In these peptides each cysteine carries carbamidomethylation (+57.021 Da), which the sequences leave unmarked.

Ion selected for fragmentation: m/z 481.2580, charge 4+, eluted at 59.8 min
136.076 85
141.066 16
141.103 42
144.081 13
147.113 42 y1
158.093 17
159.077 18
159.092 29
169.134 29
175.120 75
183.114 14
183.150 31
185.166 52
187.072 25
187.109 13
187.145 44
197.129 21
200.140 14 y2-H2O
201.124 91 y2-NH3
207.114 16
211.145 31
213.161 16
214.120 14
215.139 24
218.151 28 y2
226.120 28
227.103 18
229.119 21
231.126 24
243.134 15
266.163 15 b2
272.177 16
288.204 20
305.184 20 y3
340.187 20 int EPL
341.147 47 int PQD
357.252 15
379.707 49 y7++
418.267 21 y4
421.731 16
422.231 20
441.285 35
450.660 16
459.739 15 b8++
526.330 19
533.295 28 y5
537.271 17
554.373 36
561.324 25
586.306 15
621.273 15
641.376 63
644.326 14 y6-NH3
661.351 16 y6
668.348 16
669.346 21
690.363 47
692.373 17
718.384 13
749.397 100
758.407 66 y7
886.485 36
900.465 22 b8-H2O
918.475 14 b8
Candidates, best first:
#1 KHPEPLESFVPQDLSAK	very strong, 99%
Modified residues: none; Molecular formula: C87H136N22O27; Calculated mass: 1920.9945 Da; Intensity explained: 28%; Neutral mass: 1921.003 Da

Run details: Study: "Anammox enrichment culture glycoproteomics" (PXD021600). Organisms in this study: Candidatus Kuenenia stuttgartensis and Candidatus Brocadia sapporoensis. The study characterises the surface-layer protein glycosylation of anammox bacteria, mainly Ca. Kuenenia stuttgartiensis, using a new untargeted glycoproteomics approach that bins glycan masses from high-resolution shotgun proteomics data. Enrichment culture biomass and a gel-isolated putative surface-layer protein of Ca. Brocadia sapporoensis were analysed. Conditions of this sample: material: enrichment culture biomass. The proteins were cleaved with trypsin. Acquisition details: instrument Q Exactive, fragmentation HCD.